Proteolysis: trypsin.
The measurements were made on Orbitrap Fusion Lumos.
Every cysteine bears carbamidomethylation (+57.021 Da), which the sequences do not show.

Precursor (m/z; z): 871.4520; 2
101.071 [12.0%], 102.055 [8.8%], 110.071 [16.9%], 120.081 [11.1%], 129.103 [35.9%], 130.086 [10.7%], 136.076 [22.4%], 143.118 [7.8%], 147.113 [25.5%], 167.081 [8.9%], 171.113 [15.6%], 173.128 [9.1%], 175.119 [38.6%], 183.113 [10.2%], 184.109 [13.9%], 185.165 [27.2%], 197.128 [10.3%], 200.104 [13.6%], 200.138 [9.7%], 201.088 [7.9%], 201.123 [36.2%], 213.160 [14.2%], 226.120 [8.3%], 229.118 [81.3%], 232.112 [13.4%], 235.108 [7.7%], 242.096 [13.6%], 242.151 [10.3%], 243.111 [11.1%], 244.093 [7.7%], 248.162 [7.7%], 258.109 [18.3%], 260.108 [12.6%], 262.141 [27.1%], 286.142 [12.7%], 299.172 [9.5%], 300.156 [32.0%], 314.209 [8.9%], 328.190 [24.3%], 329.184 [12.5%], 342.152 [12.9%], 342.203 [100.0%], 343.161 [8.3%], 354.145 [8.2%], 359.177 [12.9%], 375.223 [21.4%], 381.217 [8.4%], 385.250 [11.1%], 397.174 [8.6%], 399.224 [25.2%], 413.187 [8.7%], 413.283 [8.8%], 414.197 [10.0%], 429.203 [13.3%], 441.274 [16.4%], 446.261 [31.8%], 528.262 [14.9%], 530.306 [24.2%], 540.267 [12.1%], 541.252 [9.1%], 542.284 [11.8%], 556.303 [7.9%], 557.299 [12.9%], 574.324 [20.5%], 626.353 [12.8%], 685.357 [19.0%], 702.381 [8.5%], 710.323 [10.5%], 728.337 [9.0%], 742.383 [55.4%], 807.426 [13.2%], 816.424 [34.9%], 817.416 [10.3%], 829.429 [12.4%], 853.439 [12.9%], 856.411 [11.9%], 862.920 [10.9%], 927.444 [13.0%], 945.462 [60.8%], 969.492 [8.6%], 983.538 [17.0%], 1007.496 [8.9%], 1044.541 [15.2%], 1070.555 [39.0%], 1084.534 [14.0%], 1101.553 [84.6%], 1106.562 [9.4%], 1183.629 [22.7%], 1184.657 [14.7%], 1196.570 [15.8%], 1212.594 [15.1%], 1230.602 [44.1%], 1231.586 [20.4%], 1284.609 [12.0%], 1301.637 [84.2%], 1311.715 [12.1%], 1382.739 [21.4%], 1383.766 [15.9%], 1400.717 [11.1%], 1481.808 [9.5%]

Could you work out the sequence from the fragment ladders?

With a charge of 2+, the precursor at m/z 871.4520 amounts to 1740.889 Da as a neutral molecule.

y ladder from the C-terminus, baseline water + proton = 19.018:
y1 147.113: +128.095 = K
y2 262.141: +115.028 = D
y3 375.223: +113.082 = L/I
y4 446.261: +71.038 = A
y5 574.324: +128.063 = Q
y6 702.381: +128.057 = Q
y7 816.424: +114.043 = N
y8 945.462: +129.038 = E
y9 1044.541: +99.079 = V
y10 1101.553: +57.012 = G
y11 1230.602: +129.049 = E
y12 1301.637: +71.035 = A
y13 1400.717: +99.080 = V
Interval from the last y ion to the full peptide (MH+): 341.18 = an unread stretch

b series, read from the N-terminus, starting from a proton (1.007):
b2 229.118: +228.111 = a gap consistent with D + L/I, or E + V, or M + P
b3 342.203: +113.085 = L/I
b4 441.274: +99.071 = V

Partial sequence: [gap 228.111]LVAEGVENQQALDK. I and L are not distinguished.

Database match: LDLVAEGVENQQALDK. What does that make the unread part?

228.111: LD, 228.111 by calculation
Whole peptide: calculated 1740.889 Da, measured 1740.889.

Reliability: almost certain, 99%
Ions assigned:
b3	342.203
y10	1101.553
y12	1301.637
b2	229.118
y8	945.462
y11	1230.602
a2	201.123
y1-H2O	129.103
y7	816.424
internal VAE	300.156
y4	446.261
internal LV-CO	185.165
y2	262.141
y1	147.113
internal DLVA	399.224
internal DLV	328.190
y3	375.223
y5	574.324
y6-NH3	685.357
internal AEG	258.109
b4	441.274
internal VA	171.113
y9	1044.541
y11-H2O	1212.594
internal LV	213.160
y10-NH3	1084.534
internal QA	200.104
y8-H2O	927.444
y5-NH3	557.299
internal EGV	286.142
immonium Q	101.071
y12-NH3	1284.609
y10-H2O²⁺	542.284
internal NQ	243.111
y13	1400.717
y1-NH3	130.086
a3	314.209
immonium E	102.055
y6	702.381
internal VEN	343.161
internal AE	201.088
y5-H2O	556.303
internal VA-CO	143.118
internal EN	244.093